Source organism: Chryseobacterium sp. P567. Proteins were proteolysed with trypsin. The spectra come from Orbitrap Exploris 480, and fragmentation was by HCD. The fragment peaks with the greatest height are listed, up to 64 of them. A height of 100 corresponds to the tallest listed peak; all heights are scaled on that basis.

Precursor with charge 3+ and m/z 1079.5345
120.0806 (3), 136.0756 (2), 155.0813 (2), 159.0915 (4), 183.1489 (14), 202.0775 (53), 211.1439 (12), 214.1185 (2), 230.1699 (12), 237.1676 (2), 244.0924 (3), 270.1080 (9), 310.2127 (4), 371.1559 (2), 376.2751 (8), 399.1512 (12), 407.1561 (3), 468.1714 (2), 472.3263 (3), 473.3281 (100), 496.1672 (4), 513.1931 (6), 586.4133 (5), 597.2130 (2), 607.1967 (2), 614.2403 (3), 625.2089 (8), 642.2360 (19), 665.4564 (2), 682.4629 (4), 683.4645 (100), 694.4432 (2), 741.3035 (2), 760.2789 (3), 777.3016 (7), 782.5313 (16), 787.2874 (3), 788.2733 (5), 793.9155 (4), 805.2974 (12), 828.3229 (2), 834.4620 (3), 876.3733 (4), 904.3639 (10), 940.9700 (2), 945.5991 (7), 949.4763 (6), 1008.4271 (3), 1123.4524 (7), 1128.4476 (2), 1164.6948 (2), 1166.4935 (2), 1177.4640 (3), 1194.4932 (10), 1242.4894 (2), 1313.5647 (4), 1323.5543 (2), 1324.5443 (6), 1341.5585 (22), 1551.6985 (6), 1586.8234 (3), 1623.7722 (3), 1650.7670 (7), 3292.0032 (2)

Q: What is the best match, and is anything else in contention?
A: VNWNDQNHDAFPLVPGDDQEYVPLPK[+229.1629] - 0.99

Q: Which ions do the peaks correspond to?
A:
120.0806	imm. F
136.0756	imm. Y
155.0813	int(PG)
159.0915	imm. W
183.1489	int(PL-CO)
211.1439	int(PL)
214.1185	b2
230.1699	whole tag
237.1676	y2++
244.0924	int(DQ)
270.1080	int(PGD)
310.2127	int(PLV)
376.2751	y1
473.3281	y2
513.1931	int(PGDDQ)
586.4133	y3
642.2360	int(PGDDQE)
665.4564	y4-H2O
683.4645	y4
782.5313	y5
793.9155	y12++
945.5991	y6
1008.4271	b8
1123.4524	b9
1166.4935	a10
1177.4640	b10-NH3
1194.4932	b10
1313.5647	a11
1323.5543	b11-H2O
1324.5443	b11-NH3
1341.5585	b11
1551.6985	b13
1586.8234	y12
1650.7670	b14